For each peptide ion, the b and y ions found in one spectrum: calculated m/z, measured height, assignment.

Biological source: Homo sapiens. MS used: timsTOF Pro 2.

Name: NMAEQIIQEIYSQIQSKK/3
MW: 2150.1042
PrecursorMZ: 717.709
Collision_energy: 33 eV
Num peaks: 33
246.091 15 b2
275.208 2 y2
317.128 21 b3
362.240 6 y3
366.224 3 y6 2+
409.740 3 y7 2+
446.170 15 b4
490.298 9 y4
491.272 9 y8 2+
547.814 6 y9 2+
574.229 10 b5
603.382 8 y5
612.335 11 y10 2+
676.364 13 y11 2+
687.313 5 b6
731.441 6 y6
732.906 27 y12 2+
789.448 31 y13 2+
800.397 2 b7
818.473 20 y7
853.478 26 y14 2+
917.999 48 y15 2+
928.456 2 b8
953.518 100 y16 2+
981.536 23 y8
1019.038 6 y17 2+
1057.498 6 b9
1094.620 10 y9
1170.582 1 b10
1223.663 11 y10
1351.722 8 y11
1464.806 3 y12
1577.890 1 y13

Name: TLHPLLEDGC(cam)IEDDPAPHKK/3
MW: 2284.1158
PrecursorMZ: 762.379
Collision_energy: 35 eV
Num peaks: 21
339.208 100 y6 2+
352.198 63 b3
412.267 49 y3
449.251 26 b4
454.235 84 y8 2+
488.759 100 b9 2+
509.319 59 y4
675.419 54 b6
677.409 98 y6
689.837 80 b12 2+
792.436 36 y7
804.864 61 b14 2+
907.463 57 y8
919.488 18 b8
937.435 74 b17 2+
967.470 69 y17 2+
1036.506 6 y9
1136.541 56 b10
1309.620 18 y11
1608.721 31 b14
1610.712 31 y14

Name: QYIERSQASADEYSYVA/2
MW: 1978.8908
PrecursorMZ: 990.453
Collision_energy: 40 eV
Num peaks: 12
352.187 100 y3
405.213 97 b3
439.219 55 y4
602.282 59 y5
777.389 70 b6
846.352 81 y7
905.448 71 b7
1063.517 55 b9
1203.516 45 y11
1249.581 61 b11
1541.687 39 b13
1575.692 82 y14